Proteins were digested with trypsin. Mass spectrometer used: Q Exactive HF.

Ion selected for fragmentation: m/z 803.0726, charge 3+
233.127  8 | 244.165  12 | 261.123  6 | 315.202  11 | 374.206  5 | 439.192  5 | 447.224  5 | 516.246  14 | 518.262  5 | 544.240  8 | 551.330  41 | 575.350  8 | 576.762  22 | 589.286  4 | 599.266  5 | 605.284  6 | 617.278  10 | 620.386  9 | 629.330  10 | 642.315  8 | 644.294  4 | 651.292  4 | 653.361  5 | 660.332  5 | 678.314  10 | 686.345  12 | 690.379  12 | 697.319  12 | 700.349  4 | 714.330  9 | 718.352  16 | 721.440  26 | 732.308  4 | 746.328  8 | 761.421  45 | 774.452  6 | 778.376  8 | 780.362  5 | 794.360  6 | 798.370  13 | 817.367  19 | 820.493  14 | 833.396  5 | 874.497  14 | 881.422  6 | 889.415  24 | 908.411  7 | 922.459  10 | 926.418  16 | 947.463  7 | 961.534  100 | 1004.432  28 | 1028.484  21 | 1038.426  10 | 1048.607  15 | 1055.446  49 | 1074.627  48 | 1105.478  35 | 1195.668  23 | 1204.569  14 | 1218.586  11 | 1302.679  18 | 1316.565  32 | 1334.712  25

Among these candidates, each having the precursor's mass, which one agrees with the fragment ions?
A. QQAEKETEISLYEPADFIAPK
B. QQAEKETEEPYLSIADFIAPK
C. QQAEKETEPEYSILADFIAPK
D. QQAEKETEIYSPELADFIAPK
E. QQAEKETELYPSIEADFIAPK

B fits best. Matching b and y ions: 7 for A, 10 for B, 8 for C, 7 for D and 6 for E.

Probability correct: 0.99
Identified fragments:
961.534: y9
1055.446: b9-H2O
1074.627: y10
761.421: y7
1316.565: b11-NH3
1334.712: y12
576.762: b10-H2O++
926.418: b8-H2O
874.497: y8
798.370: b7-NH3
244.165: y2
690.379: y6
697.319: b6-NH3
686.345: a6
315.202: y3
714.330: b6
233.127: internal PY-CO
575.350: y5
908.411: b16-NH3++
261.123: internal PY
374.206: internal PYL
447.224: internal IADF
439.192: b4-H2O